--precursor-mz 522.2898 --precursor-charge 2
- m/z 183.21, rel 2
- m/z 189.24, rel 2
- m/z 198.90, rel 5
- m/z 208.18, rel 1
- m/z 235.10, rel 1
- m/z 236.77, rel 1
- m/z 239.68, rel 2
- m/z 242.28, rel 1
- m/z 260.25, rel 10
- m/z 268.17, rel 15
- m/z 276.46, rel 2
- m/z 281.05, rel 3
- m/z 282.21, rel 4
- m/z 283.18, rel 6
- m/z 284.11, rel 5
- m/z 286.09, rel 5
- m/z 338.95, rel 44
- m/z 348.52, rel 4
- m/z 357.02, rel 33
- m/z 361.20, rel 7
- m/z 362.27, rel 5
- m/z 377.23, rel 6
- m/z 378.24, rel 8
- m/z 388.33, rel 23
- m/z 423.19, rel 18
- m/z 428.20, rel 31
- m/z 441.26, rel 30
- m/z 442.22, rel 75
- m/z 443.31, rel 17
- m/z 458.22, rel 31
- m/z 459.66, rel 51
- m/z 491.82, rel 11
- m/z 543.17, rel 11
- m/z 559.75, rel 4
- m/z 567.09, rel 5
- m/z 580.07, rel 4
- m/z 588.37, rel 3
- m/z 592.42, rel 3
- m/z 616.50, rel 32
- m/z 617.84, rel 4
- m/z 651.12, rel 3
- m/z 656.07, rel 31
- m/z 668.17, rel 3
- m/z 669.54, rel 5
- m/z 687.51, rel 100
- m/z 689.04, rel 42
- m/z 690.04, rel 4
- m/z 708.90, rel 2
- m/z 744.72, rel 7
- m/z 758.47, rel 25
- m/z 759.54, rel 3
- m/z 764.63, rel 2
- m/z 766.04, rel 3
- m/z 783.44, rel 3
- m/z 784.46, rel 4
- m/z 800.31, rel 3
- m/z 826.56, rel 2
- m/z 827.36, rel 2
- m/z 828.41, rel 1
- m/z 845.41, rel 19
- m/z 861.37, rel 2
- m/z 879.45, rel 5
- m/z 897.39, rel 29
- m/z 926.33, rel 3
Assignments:
- 260.25: y2
- 268.17: b3-H2O
- 286.09: b3
- 357.02: b4
- 388.33: y3
- 423.19: y8²⁺
- 428.20: b5
- 543.17: b6
- 616.50: y5
- 656.07: b7
- 687.51: y6
- 758.47: y7
- 759.54: y7 M+1
- 784.46: b8
- 845.41: y8
- 879.45: b9-H2O
- 897.39: b9
Peptide call: (fo)-AVSAADLQLK - 45%; alternatively (fo)-AVSAADIQLK - 45%
The sequence fits with Ile and with Leu.

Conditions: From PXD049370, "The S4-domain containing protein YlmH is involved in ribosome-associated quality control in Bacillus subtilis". Organism of origin: Bacillus subtilis subsp. subtilis str. 168. The sample: strain: 168; material: cells; medium: LB; extract: anti-FLAG affinity pull-down, in-gel tryptic digest. Enzymatic digestion was performed using trypsin. Measurements were performed with Q Exactive Plus as the instrument. Fragments were measured at unit resolution, so match them within 0.5 m/z.